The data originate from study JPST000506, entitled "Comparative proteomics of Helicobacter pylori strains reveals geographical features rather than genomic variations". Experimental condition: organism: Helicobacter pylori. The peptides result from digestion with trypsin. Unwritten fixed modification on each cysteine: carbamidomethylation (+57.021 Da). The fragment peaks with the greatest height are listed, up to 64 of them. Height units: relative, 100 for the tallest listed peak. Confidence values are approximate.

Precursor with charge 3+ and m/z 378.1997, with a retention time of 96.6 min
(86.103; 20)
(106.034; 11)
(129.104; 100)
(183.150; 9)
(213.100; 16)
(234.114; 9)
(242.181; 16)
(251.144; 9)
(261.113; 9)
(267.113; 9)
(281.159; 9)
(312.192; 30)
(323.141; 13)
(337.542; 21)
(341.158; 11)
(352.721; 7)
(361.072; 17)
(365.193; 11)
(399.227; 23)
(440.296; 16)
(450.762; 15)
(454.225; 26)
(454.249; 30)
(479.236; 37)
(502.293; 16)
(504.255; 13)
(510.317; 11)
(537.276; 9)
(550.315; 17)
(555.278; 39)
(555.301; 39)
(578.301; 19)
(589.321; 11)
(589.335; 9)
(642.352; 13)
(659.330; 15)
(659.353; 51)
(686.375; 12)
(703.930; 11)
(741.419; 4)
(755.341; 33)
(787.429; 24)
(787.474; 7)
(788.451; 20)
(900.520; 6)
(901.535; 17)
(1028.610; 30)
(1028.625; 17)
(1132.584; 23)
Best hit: LHNNVTLQGH - 99%
Modified residues: none | Error: -1.1 ppm | From protein: Acyl-[acyl-carrier-protein]--UDP-N-acetylglucosamine O-acyltransferase (lpxA, O25927) | Taxon: Helicobacter pylori | Termini: one end was not made by the enzyme | Residues the ladder does not order: L1-N3, G9-H10
Assignments:
- 213.100: y2
- 341.158: y3
- 454.249: y4
- 555.278: y5
- 365.193: b3
- 479.236: b4
- 578.301: b5
- 537.276: y5-H2O
- 1132.584: p